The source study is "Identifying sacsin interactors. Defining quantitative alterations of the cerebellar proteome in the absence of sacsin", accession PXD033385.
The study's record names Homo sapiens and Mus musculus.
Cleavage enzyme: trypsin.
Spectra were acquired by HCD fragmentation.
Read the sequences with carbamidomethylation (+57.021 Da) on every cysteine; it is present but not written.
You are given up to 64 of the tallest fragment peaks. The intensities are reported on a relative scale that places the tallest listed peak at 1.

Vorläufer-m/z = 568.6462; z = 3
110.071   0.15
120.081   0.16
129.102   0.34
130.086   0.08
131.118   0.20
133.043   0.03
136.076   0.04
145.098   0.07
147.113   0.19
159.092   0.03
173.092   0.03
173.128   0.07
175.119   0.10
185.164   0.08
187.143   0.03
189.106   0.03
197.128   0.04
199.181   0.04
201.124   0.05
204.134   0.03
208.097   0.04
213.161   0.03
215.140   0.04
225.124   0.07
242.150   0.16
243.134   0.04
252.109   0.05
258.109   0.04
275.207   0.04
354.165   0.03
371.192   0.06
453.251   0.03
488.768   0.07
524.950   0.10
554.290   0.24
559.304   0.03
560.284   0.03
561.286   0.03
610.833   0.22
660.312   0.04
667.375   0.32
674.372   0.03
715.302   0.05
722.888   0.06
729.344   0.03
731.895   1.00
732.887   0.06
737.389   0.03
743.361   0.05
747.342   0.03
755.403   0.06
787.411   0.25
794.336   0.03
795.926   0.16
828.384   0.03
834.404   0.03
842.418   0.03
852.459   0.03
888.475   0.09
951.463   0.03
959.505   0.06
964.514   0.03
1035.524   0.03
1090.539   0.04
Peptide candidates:
1. LQELIMAPSRYNIR 99%
Elemental formula: C75H126N22O21S | Precursor error: -1.2 ppm | Matched intensity: 54% | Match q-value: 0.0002 | Precursor neutral mass: 1702.917 Da
Explained peaks: y12^2+ at 731.895, y11^2+ at 667.375, y13-17^2+ at 787.411, y9^2+ at 554.290, y10^2+ at 610.833, b2 at 242.150, y13^2+ at 795.926, y1 at 175.119, y7-17 at 888.475, y8^2+ at 488.768, b2-17 at 225.124, b3 at 371.192, y12-18^2+ at 722.888, y8-17 at 959.505, int(EL-28) at 215.140, int(EL) at 243.134, y9-17 at 1090.539, imm. Y at 136.076, int(QE) at 258.109, b3-17 at 354.165, y7^2+ at 453.251